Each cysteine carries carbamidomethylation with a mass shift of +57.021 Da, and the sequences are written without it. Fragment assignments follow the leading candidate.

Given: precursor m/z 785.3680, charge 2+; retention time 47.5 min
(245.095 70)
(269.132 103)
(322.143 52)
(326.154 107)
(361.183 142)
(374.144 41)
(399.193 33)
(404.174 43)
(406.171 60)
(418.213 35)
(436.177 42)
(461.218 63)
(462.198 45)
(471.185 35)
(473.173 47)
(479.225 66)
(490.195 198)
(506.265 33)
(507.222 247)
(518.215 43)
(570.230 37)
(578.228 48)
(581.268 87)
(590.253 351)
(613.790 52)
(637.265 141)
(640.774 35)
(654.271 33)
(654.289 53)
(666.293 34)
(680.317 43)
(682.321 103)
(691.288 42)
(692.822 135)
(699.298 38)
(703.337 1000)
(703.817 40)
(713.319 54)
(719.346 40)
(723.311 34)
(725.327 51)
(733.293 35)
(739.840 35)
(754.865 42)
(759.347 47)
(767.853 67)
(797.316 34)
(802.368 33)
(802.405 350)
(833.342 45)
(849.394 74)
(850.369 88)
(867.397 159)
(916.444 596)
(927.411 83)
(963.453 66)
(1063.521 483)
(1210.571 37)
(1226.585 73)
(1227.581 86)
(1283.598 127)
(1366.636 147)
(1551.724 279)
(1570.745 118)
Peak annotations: 361.18 y3; 590.25 y5; 703.34 y6; 802.41 y7; 916.44 y8; 1063.52 y9; 1226.59 y10; 613.79 y10^2; 1283.60 y11; 692.82 y12^2; 507.22 b5; 654.29 b6; 867.40 b8; 1366.64 y12-H2O; 719.35 y13-H2O^2; 490.20 b5-NH3; 637.27 b6-NH3; 849.39 b8-H2O; 850.37 b8-NH3; 963.45 b9-NH3; 479.23 a5; 1227.58 y10 iso1
Peptide matches: {"NATGYFNVLNDEGR": "99%"}
PTMs: none; Formula: C67H100N20O24; Precursor mass error: -0.3 ppm; Explained intensity: 66%; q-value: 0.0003; Residues the ladder does not order: N1-A2, N10-D11, E12-R14

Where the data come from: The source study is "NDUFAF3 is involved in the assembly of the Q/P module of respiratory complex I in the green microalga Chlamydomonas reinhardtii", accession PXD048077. Organism of origin: Chlamydomonas reinhardtii. Sample conditions: material: purified mitochondria; extract: immunoprecipitation eluate. The digest was prepared with trypsin. For these measurements the instrument was Q Exactive.